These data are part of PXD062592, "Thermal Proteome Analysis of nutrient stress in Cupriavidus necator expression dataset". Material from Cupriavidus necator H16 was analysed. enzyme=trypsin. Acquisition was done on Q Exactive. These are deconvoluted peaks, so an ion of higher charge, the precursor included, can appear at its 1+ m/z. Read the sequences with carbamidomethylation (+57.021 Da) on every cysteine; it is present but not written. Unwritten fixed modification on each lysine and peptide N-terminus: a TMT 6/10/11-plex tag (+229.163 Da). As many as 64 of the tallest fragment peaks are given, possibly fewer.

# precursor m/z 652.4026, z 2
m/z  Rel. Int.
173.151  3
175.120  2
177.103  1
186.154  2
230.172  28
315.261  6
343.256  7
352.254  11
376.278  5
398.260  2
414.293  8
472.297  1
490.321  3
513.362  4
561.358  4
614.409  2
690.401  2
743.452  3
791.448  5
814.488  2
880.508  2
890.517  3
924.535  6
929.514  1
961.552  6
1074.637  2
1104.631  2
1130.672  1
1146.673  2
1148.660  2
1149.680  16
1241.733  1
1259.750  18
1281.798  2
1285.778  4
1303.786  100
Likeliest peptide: IAVTEANK (confidence 0.99)
Molecular formula: C52[13C]8H104N12[15N]2O17
Calculated monoisotopic mass: 1302.7913 Da
Precursor mass error: -0.5 ppm
Share of listed intensity explained: 33%
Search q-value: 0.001
Source protein: Small ribosomal subunit protein uS2 (rpsB, Q0KA16)
Residues: 170-177
Neutral mass: 1302.791 Da
Residues whose order the peaks leave open: none
Explained peaks: 230.172 (intact tag), 315.261 (a1), 343.256 (b1), 376.278 (y1), 414.293 (b2), 490.321 (y2), 513.362 (b3), 561.358 (y3), 614.409 (b4), 690.401 (y4), 743.452 (b5), 791.448 (y5), 814.488 (b6), 890.517 (y6), 961.552 (y7)